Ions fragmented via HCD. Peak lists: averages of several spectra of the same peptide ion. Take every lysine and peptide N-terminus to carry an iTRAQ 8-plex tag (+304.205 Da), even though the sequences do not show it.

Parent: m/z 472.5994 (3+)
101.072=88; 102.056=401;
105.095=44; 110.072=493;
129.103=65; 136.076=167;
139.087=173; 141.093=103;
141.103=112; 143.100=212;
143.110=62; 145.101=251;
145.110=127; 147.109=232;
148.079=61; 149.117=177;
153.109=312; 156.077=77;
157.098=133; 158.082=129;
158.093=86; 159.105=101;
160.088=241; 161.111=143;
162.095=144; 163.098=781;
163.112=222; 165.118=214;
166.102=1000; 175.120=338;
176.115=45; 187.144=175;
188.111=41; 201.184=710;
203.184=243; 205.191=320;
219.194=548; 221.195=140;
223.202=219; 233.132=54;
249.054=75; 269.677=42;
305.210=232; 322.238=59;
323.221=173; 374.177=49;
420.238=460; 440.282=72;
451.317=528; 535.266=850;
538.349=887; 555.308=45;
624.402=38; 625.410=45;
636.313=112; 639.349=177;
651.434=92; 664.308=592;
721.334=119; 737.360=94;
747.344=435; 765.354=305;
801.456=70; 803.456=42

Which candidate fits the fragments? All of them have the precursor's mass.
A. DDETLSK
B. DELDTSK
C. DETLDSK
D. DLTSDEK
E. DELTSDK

It is A, DDETLSK. Tally of matched b and y ions: 8 for A, 4 for B, 4 for C, 2 for D and 2 for E.

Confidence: 99%
Ions assigned: 538.349: y2, 535.266: b2, 664.308: b3, 451.317: y1, 420.238: b1, 747.344: b4-18, 102.056: Imm-E, 765.354: b4, 305.210: whole tag, 636.313: a3, 737.360: a4, 651.434: y3, 269.677: y2^2+